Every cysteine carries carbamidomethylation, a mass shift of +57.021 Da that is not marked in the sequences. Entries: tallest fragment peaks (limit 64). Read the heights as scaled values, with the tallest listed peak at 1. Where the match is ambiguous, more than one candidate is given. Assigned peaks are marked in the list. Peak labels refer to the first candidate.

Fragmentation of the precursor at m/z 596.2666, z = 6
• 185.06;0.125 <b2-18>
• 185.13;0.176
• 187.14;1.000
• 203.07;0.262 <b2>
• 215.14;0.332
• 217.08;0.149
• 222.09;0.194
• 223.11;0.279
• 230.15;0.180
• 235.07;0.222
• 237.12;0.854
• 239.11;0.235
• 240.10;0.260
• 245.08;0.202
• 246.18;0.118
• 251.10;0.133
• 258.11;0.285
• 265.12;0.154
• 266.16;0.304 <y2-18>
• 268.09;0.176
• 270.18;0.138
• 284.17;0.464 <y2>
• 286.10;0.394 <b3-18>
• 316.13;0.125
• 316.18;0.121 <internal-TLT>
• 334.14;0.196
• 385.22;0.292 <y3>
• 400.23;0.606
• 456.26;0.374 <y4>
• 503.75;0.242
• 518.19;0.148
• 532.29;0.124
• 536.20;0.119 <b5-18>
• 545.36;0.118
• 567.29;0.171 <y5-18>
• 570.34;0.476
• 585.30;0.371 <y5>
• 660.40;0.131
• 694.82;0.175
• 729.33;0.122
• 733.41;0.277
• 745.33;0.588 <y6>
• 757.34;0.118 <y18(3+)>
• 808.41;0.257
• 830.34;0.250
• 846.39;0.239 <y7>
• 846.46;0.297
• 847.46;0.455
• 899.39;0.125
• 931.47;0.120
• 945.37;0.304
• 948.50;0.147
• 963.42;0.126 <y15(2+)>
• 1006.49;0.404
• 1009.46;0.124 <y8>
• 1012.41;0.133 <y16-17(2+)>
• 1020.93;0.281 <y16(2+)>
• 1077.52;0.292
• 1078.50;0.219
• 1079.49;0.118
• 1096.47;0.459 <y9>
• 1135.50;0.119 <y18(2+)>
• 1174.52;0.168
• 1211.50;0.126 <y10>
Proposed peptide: DSTYSM[+15.9949]SSTLTLTKDEYERHN[+0.9840]SYTCEATHK (0.85)
Mods: oxidation on M6 and deamidation on N21
Theoretical neutral mass: 3571.5355 Da
Precursor error: +5.7 ppm
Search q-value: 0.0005
Stretches of unproven order: D1-S2, T3-L12, T13-K14, E16-H20, H29-K30

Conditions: Peptides were produced with trypsin as the protease. Instrument: Q Exactive (fragmentation by HCD).